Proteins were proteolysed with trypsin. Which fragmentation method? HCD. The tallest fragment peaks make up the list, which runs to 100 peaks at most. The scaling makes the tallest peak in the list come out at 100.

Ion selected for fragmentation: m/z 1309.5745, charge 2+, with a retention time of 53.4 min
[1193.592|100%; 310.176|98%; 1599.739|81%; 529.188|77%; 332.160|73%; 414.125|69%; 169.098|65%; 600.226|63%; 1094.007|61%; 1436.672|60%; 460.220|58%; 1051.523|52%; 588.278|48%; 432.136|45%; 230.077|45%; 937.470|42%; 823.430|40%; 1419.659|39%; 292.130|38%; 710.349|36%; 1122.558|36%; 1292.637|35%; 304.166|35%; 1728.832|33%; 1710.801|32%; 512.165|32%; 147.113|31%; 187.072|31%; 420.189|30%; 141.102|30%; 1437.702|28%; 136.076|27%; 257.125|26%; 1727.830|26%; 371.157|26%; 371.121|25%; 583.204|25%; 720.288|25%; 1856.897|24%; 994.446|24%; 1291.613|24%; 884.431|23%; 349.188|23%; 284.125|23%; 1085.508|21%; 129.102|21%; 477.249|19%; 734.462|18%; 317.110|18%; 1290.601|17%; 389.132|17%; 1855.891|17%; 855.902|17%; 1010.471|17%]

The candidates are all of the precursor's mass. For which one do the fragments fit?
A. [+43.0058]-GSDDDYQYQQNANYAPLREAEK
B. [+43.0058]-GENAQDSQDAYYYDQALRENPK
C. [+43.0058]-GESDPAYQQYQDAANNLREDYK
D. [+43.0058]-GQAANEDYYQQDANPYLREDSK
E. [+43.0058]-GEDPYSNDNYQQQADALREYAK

C - [+43.0058]-GESDPAYQQYQDAANNLREDYK. The number of matched b and y ions is 1 for A, 2 for B, 16 for C, 1 for D and 3 for E.

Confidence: 99%
Annotation:
- 1193.592: y10
- 310.176: y2
- 1599.739: y13
- 529.188: b5
- 332.160: internal PAY
- 414.125: b4-H2O
- 169.098: internal PA
- 600.226: b6
- 1094.007: y18²⁺
- 1436.672: y12
- 460.220: internal PAYQ
- 1051.523: y8
- 588.278: internal PAYQQ
- 432.136: b4
- 230.077: b2
- 937.470: y7
- 823.430: y6
- 1419.659: y12-NH3
- 292.130: internal YQ
- 710.349: y5
- 1122.558: y9
- 147.113: y1
- 187.072: internal DA
- 420.189: internal YQQ
- 141.102: internal PA-CO
- 136.076: Y immonium
- 257.125: internal QQ
- 371.157: internal SDPA
- 1291.613: y11-H2O M+1
- 284.125: internal DPA
- 1085.508: y18-NH3²⁺
- 129.102: y1-H2O
- 317.110: b3
- 1290.601: y11-H2O
- 855.902: y14-NH3²⁺